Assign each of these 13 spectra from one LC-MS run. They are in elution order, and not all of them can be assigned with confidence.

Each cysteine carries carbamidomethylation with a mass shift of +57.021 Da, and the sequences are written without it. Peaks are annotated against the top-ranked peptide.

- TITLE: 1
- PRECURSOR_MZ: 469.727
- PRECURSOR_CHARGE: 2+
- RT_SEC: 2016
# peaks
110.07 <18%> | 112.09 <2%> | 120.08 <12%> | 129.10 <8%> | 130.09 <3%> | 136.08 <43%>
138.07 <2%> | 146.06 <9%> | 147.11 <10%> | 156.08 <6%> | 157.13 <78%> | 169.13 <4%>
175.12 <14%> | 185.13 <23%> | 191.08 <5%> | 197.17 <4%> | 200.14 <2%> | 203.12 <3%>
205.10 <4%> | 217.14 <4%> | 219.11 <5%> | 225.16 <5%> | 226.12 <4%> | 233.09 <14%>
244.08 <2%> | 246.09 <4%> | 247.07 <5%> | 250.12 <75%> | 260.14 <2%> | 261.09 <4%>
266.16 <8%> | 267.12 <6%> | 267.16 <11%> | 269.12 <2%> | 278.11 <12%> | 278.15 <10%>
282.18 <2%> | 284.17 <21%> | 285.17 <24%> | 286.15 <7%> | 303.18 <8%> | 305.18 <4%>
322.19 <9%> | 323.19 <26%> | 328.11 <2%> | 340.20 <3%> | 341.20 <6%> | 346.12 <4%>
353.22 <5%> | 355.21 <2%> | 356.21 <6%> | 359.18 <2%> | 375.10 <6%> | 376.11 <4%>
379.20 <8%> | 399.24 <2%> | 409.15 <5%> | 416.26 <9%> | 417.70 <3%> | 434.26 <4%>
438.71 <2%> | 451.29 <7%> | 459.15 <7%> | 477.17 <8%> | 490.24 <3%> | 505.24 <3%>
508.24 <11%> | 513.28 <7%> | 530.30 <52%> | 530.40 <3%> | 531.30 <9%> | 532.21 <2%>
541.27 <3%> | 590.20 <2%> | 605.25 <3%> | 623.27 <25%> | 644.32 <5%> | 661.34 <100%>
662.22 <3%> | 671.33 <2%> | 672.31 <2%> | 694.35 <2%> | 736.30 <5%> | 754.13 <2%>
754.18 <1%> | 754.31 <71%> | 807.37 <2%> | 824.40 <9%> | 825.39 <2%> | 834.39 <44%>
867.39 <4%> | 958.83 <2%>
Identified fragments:
  175.12 y1
  303.18 y2
  416.26 y3
  530.30 y4
  661.34 y5
  824.40 y6
  278.11 b2
  409.15 b3
  286.15 y2-NH3
  513.28 y4-NH3
  644.32 y5-NH3
  807.37 y6-NH3
  261.09 b2-NH3
  250.12 a2
  359.18 int(MNL)
  112.09 immonium R-NH3
  136.08 immonium Y
Peptide: NYMNLQR
Posterior probability: 0.99
Other candidates: -

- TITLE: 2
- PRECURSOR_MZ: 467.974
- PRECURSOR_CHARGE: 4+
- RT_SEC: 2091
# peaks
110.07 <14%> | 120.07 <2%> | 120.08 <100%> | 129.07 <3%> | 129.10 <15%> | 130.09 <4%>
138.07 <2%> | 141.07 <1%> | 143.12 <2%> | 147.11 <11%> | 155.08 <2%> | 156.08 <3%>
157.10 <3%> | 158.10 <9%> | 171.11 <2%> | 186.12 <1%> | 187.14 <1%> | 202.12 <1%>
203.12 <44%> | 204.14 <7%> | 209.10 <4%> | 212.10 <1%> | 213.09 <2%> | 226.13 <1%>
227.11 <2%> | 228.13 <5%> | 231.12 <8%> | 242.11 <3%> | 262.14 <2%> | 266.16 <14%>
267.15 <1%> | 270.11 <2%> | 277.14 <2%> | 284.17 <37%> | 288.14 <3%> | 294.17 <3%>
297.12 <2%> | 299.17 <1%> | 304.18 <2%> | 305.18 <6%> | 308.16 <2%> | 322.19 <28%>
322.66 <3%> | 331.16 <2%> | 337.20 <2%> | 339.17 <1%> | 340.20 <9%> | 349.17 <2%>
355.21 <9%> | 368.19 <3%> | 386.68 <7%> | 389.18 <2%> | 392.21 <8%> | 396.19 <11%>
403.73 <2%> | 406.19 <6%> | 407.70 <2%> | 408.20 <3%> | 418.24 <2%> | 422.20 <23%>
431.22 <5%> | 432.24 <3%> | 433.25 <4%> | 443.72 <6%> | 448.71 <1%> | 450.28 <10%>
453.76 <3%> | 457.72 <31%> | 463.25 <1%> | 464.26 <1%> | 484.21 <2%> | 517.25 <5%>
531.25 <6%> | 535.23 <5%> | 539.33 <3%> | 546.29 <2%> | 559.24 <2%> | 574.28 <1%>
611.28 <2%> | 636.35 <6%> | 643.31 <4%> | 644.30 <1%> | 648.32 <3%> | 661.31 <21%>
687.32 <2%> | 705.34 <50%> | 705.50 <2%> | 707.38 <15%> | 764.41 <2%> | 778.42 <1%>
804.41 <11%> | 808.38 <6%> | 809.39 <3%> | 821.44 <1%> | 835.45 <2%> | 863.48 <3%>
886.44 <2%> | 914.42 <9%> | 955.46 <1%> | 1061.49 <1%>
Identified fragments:
  147.11 y1
  204.14 y2
  305.18 y3
  392.21 y4
  463.25 y5
  546.29 y6
  661.31 y7
  331.16 y7++
  808.38 y8
  955.46 y9
  294.17 b2
  431.22 b3
  643.31 b5
  386.68 b6++
  422.20 b7++
  914.42 b8
  457.72 b8++
  1061.49 b9
  531.25 b9++
  129.10 y1-H2O
  130.09 y1-NH3
  186.12 y2-H2O
  396.19 y8-NH3++
  277.14 b2-NH3
  448.71 b8-H2O++
  155.08 int(T(-18.01)A)
  213.09 int(PD)
  242.11 int(T(-18.01)AS)
  270.11 int(DT(-18.01)A)
  110.07 immonium H
  120.08 immonium F
Peptide: HRHPDEAAFFDT(-18.01)ASTGK
Posterior probability: 0.75
Other candidates: HRHPDEAAFFD(-18.01)TASTGK, 0.15

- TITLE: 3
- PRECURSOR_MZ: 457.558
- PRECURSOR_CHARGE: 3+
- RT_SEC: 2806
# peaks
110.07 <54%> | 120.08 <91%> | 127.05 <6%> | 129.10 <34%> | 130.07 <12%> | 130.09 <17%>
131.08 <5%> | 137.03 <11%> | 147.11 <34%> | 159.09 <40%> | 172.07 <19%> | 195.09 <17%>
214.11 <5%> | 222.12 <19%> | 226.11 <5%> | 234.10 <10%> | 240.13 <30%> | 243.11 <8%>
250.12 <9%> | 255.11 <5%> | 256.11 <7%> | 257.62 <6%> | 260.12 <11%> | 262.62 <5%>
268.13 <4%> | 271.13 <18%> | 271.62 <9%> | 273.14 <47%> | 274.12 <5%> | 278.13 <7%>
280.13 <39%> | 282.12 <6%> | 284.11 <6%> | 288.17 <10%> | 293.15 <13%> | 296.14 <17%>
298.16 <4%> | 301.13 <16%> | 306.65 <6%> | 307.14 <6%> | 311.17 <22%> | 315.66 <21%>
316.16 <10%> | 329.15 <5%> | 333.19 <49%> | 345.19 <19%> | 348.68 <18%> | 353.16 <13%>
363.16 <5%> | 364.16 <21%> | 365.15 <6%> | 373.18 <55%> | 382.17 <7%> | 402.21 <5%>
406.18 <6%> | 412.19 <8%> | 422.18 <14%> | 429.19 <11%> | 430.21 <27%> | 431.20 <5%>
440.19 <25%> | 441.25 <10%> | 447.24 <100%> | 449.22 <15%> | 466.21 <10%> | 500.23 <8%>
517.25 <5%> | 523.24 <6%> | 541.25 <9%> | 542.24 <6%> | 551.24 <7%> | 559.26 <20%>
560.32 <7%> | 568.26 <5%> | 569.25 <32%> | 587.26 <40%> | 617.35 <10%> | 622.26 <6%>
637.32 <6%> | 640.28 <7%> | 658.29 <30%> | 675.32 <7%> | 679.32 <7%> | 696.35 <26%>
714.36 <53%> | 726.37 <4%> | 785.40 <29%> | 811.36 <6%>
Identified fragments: none made
Peptide: no confident match

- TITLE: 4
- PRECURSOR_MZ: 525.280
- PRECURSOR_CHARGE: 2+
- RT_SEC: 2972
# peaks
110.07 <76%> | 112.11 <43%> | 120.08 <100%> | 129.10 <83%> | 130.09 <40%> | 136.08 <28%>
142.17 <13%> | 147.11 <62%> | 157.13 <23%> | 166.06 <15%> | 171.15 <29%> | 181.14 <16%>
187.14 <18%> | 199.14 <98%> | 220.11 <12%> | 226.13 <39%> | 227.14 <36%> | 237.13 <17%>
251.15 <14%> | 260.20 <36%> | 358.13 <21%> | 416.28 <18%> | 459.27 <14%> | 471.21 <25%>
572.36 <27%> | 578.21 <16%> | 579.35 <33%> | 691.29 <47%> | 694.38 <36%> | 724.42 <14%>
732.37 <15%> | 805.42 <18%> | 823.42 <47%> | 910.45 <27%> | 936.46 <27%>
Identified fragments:
  147.11 y1
  260.20 y2
  416.28 y4
  579.35 y5
  694.38 y6
  823.42 y7
  910.45 y8
  227.14 b2
  471.21 b4
  691.29 b6
  129.10 y1-H2O
  130.09 y1-NH3
  805.42 y7-H2O
  112.11 a1
  199.14 a2
  136.08 immonium Y
Peptide: (+26.02)-LSEDYGVLK
Posterior probability: 0.80
Other candidates: -

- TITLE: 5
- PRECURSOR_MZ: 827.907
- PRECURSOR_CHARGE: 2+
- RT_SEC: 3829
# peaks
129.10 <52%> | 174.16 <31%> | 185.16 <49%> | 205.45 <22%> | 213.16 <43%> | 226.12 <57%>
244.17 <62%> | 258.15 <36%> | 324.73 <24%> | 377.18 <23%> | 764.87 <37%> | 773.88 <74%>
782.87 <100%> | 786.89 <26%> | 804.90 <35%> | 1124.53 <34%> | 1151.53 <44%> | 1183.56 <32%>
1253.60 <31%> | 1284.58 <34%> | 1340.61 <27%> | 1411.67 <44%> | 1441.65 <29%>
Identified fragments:
  244.17 y2
  1183.56 y10
  1284.58 y11
  258.15 b3
  1151.53 b11
  1411.67 b13
  129.10 y1-H2O
Peptide: TGVITSPDFPNPYPK + a sodium ion in place of a proton (+21.982 Da) (site open)
Posterior probability: 0.40
Other candidates: -

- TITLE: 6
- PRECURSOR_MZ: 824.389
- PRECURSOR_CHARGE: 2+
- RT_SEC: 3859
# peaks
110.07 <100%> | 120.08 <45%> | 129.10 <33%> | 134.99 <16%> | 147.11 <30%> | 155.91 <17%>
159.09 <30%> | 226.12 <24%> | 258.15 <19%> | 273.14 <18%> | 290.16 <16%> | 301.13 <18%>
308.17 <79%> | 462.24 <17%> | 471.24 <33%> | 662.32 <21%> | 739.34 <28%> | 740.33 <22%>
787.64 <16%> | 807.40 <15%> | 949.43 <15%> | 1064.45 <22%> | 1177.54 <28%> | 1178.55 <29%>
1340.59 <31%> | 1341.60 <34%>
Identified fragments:
  147.11 y1
  462.24 y3
  949.43 y7
  1064.45 y8
  1177.54 y9
  1340.59 y10
  739.34 y11++
  308.17 b3
  471.24 b4
  129.10 y1-H2O
  258.15 y2-H2O
  290.16 b3-H2O
  273.14 int(HY-CO)
  301.13 int(HY)
  110.07 immonium H
  159.09 immonium W
  1178.55 y9 isotope
  1341.60 y10 isotope
Peptide: AVHYLDETEQWEK
Posterior probability: 0.99
Other candidates: -

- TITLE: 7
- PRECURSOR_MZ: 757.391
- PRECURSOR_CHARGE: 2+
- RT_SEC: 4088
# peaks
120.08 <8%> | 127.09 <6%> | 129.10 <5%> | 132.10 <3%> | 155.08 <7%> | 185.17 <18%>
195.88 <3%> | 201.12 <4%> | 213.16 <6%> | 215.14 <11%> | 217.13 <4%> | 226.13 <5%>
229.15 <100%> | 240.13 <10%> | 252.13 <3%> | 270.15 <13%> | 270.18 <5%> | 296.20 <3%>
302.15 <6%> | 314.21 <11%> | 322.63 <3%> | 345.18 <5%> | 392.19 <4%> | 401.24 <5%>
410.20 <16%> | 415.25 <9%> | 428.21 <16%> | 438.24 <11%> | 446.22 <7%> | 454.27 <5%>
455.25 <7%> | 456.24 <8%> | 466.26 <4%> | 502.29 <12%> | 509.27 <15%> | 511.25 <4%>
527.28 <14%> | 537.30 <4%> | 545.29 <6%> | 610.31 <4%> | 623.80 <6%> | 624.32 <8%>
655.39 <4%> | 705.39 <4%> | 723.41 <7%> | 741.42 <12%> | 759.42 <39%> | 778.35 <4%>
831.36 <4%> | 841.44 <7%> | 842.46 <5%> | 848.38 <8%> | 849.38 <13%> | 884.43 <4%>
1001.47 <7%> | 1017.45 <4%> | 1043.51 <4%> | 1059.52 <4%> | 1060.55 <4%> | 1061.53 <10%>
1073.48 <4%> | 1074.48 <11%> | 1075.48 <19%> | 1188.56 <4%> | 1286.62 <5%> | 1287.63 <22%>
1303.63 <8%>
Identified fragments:
  132.10 y1
  229.15 y2
  455.25 y4
  213.16 b2
  270.18 b3
  1059.52 b10
  185.17 a2
  302.15 int(GPF)
  120.08 immonium F
Peptide: VLGPFCGEKAPEPI
Posterior probability: 0.50
Other candidates: -

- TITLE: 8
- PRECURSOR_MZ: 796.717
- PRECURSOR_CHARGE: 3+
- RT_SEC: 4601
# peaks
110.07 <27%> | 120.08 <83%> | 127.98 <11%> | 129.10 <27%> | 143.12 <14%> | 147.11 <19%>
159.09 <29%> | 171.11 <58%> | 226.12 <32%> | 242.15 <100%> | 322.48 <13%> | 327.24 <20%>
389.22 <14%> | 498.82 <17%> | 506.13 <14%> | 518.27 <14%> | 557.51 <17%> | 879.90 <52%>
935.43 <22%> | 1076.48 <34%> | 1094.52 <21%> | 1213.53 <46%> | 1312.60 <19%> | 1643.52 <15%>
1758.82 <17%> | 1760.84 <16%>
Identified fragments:
  147.11 y1
  518.27 y4
  1076.48 y11
  1213.53 y12
  1312.60 y13
  879.90 y17++
  171.11 b2
  242.15 b3
  129.10 y1-H2O
  143.12 a2
  389.22 int(LFQ)
  110.07 immonium H
  120.08 immonium F
  159.09 immonium W
Peptide: LGALFQPDSFVHGNSGAGN(+0.98)NWAK
Posterior probability: 0.55
Other candidates: LGALFQPDSFVHGN(+0.98)SGAGNNWAK, 0.25; LGALFQPDSFVHGNSGAGNN(+0.98)WAK, 0.05

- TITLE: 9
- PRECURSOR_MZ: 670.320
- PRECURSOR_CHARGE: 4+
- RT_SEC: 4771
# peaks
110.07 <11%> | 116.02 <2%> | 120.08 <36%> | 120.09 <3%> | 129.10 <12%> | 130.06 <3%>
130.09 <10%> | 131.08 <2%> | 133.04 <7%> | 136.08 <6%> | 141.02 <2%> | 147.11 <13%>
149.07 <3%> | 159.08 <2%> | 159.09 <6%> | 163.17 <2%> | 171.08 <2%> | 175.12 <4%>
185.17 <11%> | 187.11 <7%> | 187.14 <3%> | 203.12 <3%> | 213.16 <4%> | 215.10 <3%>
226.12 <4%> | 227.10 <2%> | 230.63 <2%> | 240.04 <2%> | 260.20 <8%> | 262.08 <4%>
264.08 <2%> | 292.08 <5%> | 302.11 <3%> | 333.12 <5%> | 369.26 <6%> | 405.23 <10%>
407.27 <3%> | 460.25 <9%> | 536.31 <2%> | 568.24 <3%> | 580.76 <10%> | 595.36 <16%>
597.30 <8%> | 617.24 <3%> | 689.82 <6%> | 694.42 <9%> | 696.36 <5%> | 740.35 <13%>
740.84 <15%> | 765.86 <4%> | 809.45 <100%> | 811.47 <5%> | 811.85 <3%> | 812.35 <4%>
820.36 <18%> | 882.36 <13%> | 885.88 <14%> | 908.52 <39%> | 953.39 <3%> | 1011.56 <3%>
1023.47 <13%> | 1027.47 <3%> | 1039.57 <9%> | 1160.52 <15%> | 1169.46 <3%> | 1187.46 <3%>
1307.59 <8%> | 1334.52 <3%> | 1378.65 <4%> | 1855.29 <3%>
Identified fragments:
  147.11 y1
  260.20 y2
  407.27 y3
  536.31 y4
  1023.47 y8
  1160.52 y9
  580.76 y9++
  1307.59 y10
  1378.65 y11
  689.82 y11++
  740.35 y12++
  820.36 y13++
  885.88 y14++
  213.16 b2
  369.26 b3
  595.36 b5
  694.42 b6
  809.45 b7
  405.23 b7++
  908.52 b8
  1039.57 b9
  129.10 y1-H2O
  130.09 y1-NH3
  811.85 y13-NH3++
  185.17 a2
  1011.56 a9
  187.11 int(VD-CO)
  215.10 int(VD)
  262.08 int(CT)
  292.08 int(MC)
  333.12 int(CTA)
  110.07 immonium H
  120.08 immonium F
  133.04 immonium C(cam)
  812.35 y13-NH3++ isotope
Peptide: LVRPEVDVMCTAFHDNEET(+27.99)FLK
Posterior probability: 0.90
Other candidates: -

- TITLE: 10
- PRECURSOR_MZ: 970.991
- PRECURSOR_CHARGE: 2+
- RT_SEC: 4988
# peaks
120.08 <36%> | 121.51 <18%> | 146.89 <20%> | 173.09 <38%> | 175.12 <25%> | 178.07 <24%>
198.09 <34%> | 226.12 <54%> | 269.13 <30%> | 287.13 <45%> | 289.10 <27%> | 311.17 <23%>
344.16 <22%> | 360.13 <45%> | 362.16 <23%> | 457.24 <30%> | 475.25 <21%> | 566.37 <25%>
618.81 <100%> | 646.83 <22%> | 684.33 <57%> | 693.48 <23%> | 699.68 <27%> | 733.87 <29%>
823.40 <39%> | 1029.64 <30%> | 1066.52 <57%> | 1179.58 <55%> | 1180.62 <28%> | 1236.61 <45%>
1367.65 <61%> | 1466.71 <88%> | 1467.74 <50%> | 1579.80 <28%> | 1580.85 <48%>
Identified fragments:
  362.16 y5
  475.25 y6
  289.10 b2
  360.13 b3
  823.40 b7
  1066.52 b10
  1179.58 b11
  1236.61 b12
  618.81 b12++
  1367.65 b13
  684.33 b13++
  1466.71 b14
  733.87 b14++
  1579.80 b15
  287.13 y4-H2O
  344.16 y5-H2O
  457.24 y6-H2O
  173.09 int(TA)
Peptide: CQAVQVHGSVLGMVIGGTAG
Posterior probability: 0.90
Other candidates: -

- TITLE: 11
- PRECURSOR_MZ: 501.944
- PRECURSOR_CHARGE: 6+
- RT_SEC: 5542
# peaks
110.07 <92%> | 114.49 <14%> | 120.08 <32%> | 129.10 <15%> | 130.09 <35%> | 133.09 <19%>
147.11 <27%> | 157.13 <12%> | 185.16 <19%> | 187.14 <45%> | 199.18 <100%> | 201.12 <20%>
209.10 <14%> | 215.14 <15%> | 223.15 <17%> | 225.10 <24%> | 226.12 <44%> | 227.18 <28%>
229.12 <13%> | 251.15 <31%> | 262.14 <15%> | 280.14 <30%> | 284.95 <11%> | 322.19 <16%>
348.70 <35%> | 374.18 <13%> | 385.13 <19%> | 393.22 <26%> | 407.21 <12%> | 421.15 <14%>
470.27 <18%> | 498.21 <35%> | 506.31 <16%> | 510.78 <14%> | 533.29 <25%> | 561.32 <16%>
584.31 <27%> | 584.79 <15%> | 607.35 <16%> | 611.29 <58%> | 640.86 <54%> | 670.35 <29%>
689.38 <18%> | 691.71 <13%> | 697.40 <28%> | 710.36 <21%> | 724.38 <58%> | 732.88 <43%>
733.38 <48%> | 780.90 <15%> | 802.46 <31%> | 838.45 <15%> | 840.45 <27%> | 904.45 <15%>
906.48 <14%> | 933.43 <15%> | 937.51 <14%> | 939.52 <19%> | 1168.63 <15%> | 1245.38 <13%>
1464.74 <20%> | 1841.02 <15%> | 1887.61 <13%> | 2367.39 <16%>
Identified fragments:
  147.11 y1
  262.14 y2
  533.29 y5
  670.35 y6
  840.45 y8
  937.51 y9
  510.78 y10++
  584.31 y11++
  1464.74 y14
  732.88 y14++
  227.18 b2
  611.29 b5
  724.38 b6
  129.10 y1-H2O
  130.09 y1-NH3
  780.90 y15-NH3++
  199.18 a2
  187.14 int(TL-CO)
  201.12 int(LS)
  209.10 int(AH)
  215.14 int(TL)
  223.15 int(HL-CO)
  225.10 int(SH)
  229.12 int(LD)
  251.15 int(HL)
  280.14 int(AAH)
  322.19 int(AHL)
  385.13 int(SHC)
  393.22 int(LAAH)
  498.21 int(LSHC)
  110.07 immonium H
  120.08 immonium F
  733.38 y14++ isotope
Peptide: LLSHCLLVTLAAHLPAEFT(-18.01)PAVHASLDK
Posterior probability: 0.40
Other candidates: -

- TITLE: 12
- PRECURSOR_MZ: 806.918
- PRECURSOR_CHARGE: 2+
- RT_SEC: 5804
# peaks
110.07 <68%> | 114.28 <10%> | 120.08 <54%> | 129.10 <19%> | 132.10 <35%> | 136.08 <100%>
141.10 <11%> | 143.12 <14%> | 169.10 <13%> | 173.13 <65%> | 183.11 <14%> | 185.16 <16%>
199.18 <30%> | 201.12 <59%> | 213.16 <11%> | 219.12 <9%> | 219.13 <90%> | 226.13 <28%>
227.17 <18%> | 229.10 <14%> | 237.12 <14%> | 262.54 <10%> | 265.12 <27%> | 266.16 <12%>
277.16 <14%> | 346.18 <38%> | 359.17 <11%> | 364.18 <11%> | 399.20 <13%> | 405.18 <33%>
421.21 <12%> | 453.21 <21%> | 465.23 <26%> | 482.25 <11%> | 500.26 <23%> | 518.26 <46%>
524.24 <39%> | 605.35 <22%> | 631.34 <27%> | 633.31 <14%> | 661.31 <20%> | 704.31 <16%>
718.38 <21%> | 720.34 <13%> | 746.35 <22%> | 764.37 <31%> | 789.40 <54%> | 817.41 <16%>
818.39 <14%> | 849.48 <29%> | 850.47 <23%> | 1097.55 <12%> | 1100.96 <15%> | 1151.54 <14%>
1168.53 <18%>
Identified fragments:
  132.10 y1
  219.13 y2
  849.48 y8
  201.12 b2
  465.23 b4
  764.37 b7
  1168.53 b11
  183.11 b2-H2O
  346.18 b3-H2O
  746.35 b7-H2O
  173.13 a2
  405.18 int(PGSY)
  421.21 int(GSYL)
  518.26 int(PGSYL)
  136.08 immonium Y
Peptide: VTYTPMAPGSYLISI
Posterior probability: 0.99
Other candidates: -

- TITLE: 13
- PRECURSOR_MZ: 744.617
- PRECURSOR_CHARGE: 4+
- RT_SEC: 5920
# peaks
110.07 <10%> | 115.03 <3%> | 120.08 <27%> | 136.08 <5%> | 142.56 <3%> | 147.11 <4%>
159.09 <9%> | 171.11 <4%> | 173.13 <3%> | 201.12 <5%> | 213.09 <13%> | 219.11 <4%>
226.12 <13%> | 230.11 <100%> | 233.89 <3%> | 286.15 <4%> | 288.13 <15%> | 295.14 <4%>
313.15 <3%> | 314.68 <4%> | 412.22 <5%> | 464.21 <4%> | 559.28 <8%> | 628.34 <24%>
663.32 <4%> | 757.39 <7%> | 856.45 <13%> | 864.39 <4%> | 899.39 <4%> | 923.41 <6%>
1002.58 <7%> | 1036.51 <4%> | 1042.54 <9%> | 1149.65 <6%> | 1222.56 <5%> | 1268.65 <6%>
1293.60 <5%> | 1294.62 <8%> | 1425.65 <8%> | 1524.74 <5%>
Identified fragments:
  628.34 y5
  314.68 y5++
  757.39 y6
  856.45 y7
  1042.54 y9
  464.21 b4
  864.39 b7
  286.15 y2-H2O
  295.14 int(PQS-H2O)
  313.15 int(PQS)
  412.22 int(PQSV)
  136.08 immonium Y
  159.09 immonium W
Peptide: VSNYVDWVWEQMGLPQSVVEPQVER isolated at M+1
Posterior probability: 0.75
Other candidates: VSNYVDWVWEQMGLPQ(+0.98)SVVEPQVER, 0.10

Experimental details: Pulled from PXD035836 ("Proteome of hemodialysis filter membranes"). Sample from Homo sapiens. Sample conditions: material: hemodialysis membrane eluate; clinical group: end stage renal disease; treatment: hemodialysis; extract: chaotropic buffer elution; time: day 9; method: Orbitrap Exploris 480 with FAIMS. enzyme=trypsin. Fragmentation method: HCD.